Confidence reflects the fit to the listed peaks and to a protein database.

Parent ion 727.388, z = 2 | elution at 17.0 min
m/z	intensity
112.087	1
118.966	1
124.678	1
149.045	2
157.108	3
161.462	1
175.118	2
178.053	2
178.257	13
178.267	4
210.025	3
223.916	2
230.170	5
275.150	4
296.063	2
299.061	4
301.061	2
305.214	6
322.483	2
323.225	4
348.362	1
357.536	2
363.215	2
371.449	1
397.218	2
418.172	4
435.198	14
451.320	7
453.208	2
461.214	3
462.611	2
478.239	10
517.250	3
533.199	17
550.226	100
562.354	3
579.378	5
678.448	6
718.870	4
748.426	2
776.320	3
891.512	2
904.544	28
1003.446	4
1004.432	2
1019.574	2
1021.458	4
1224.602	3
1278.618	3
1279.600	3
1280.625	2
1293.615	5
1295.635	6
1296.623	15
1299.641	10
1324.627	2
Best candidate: RYDDPEVQK[TMTpro] [98%]
Formula: C57[13C]7H101N15[15N]2O21 | Monoisotopic mass: 1452.7533 Da | Share of listed intensity explained: 59% | Protein: Stress-70 protein, mitochondrial (Hspa9, P38647) | Protein's organism: Mus musculus | Neutral mass: 1452.761 Da | Residues whose order the peaks leave open: R1-D3, P5-E6
Annotated peaks: 550.226 [b4], 904.544 [y5], 533.199 [b4-NH3], 435.198 [b3], 451.320 [y1], 305.214 [whole tag], 678.448 [y3], 579.378 [y2], 718.870 [p-NH3++], 1003.446 [b8], 418.172 [b3-NH3], 776.320 [b6], 562.354 [y2-NH3], 1019.574 [y6], 1280.625 [y8-NH3], 112.087 [imm(R-NH3)]

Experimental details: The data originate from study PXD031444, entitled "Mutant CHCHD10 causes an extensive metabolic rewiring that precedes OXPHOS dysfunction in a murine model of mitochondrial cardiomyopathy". The sample analysed here came from Mus musculus. Sample conditions: material: heart. Proteolytic enzyme: trypsin. Tandem mass spectra were obtained on Orbitrap Fusion Lumos by means of HCD fragmentation.